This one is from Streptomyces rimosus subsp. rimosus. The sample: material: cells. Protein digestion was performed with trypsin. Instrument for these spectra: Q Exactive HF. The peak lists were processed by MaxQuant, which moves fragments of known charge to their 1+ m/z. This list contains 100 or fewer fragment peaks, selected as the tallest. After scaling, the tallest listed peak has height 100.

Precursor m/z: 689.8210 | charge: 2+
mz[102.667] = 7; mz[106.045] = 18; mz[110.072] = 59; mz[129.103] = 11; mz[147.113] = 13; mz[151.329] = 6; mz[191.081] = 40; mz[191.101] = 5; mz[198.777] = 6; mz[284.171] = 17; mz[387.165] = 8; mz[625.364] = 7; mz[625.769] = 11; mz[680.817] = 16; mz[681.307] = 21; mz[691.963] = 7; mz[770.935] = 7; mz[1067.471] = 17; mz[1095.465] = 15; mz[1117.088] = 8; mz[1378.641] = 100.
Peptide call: RDDVSGSGGYTHK
Estimated confidence: fairly confident
Chemical formula: C56H87N19O22; Monoisotopic mass: 1377.6273 Da; Cleavages seen: 3 of 12; Protein: DNA polymerase III subunit alpha (dnaE1, A0ABY3Z8C1); Residues: 92-104; Measured neutral mass: 1377.627 Da
Ion assignments:
1378.64	prec
110.07	imm H
681.31	prec-17^2
1067.47	a11
284.17	y2
680.82	prec-18^2
1095.47	b11
147.11	y1
129.10	y1-18
387.17	b3